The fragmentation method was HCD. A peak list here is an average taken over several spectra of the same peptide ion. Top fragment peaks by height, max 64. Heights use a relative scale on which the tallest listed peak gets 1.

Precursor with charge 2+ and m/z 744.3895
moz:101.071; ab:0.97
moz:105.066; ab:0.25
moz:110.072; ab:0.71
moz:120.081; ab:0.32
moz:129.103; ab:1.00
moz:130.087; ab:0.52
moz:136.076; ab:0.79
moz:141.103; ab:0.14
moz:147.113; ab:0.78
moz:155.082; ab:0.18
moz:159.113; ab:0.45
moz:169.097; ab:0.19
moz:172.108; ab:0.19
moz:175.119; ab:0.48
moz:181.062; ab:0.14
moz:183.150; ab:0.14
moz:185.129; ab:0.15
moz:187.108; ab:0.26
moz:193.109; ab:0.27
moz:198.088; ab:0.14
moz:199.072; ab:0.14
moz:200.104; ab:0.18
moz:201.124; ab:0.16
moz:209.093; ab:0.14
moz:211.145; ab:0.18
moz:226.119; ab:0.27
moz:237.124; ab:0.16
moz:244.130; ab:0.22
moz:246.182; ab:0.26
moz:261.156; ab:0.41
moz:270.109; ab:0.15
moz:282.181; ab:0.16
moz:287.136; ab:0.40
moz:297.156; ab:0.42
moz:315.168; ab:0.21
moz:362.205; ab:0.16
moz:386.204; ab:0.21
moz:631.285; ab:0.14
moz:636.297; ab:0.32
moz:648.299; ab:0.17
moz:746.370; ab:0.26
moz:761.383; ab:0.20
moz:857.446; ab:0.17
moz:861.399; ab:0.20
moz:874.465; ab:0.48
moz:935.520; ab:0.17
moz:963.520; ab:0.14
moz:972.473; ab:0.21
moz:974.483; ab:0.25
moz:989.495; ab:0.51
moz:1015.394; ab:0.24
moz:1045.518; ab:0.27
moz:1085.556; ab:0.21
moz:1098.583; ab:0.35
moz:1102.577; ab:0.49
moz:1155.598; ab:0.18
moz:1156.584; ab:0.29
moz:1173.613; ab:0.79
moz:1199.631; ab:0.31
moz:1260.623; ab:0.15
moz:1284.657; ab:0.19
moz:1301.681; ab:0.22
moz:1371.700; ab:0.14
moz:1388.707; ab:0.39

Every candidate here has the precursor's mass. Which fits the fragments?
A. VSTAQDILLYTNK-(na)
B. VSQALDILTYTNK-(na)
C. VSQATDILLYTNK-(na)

Selected: B, VSQALDILTYTNK-(na).

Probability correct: 99%
Assignments: 101.071 -> Imm-Q | 136.076 -> Imm-Y | 159.113 -> a2 | 169.097 -> y1 | 187.108 -> b2 | 287.136 -> int. SQA | 297.156 -> b3-H2O | 315.168 -> b3 | 386.204 -> b4 | 648.299 -> y5 | 761.383 -> y6 | 857.446 -> y7-NH3 | 874.465 -> y7 | 972.473 -> y8-NH3 | 989.495 -> y8 | 1085.556 -> y9-NH3 | 1102.577 -> y9 | 1155.598 -> y10-H2O | 1156.584 -> y10-NH3 | 1173.613 -> y10 | 1284.657 -> y11-NH3 | 1301.681 -> y11 | 1388.707 -> y12